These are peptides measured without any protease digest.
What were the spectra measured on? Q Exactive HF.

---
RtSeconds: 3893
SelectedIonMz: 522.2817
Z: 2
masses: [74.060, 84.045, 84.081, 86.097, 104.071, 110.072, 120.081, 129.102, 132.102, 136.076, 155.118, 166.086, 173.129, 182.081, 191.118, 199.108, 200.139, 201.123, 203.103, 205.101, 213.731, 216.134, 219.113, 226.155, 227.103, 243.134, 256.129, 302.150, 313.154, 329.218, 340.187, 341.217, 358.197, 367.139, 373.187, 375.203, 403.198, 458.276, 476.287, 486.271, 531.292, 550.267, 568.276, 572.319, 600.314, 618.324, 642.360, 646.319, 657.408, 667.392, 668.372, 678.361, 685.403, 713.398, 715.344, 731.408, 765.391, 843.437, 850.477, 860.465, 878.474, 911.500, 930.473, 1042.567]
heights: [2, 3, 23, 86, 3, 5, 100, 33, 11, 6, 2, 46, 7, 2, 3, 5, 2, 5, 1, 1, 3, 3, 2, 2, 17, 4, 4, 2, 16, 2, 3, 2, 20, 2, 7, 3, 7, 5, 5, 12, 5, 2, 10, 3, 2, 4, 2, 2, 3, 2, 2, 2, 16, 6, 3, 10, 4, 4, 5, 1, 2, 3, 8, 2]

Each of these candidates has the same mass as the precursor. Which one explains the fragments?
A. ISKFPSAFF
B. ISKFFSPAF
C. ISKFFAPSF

Answer: A

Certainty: firm
Assignments:
immonium F 120.081
immonium L/I 86.097
y1 166.086
immonium K-NH3 84.081
y2 313.154
b7 731.408
y5 568.276
y8 930.473
FPSA internal 403.198
a2 173.129
b7-H2O 713.398
b4-H2O 458.276
b4 476.287
b2 201.123
a8 850.477
y7 843.437
PSA internal 256.129
SK internal 216.134
y6 715.344
AF-CO internal 191.118
b3 329.218
b6-H2O 642.360
b8 878.474
y5-H2O 550.267
AF internal 219.113
b8-H2O 860.465